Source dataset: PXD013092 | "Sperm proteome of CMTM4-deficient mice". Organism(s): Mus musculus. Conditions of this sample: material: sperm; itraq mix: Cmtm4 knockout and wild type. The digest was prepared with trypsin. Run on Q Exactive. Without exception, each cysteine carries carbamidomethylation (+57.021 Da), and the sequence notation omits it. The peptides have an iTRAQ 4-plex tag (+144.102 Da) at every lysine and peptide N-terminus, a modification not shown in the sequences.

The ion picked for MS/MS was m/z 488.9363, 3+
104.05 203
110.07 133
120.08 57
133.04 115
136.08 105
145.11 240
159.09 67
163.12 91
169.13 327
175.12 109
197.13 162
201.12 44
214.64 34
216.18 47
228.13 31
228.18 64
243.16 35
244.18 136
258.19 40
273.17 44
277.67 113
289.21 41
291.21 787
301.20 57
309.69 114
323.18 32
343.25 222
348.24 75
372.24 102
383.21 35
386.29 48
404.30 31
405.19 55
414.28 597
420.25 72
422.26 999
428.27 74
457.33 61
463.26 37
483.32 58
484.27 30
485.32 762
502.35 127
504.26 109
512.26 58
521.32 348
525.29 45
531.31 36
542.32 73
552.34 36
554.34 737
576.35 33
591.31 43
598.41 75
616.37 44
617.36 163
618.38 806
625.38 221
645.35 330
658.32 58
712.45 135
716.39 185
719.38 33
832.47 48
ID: VVAACAMPVMK 99%
Modified residues: only the fixed ones; Formula: C58[13C]6H113N15[15N]2O15S3; Calculated mass: 1463.7906 Da; Intensity explained: 65%; Backbone bonds with an ion: 10 of 10; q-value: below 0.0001; Source protein: NADH-ubiquinone oxidoreductase 75 kDa subunit, mitochondrial (Ndufs1, Q91VD9); Organism: Mus musculus; Residues whose order the peaks leave open: none
Fragment matches:
422.26,y2
618.38,y4
291.21,y1
485.32,b4
414.28,b3
521.32,y3
645.35,b5
169.13,internal-PV-CO
145.11,whole tag
343.25,b2
104.05,immonium M
716.39,b6
617.36,a5
197.13,internal-PV
244.18,b1
133.04,immonium C(cam)
309.69,y4^2
457.33,a4
386.29,a3
216.18,a1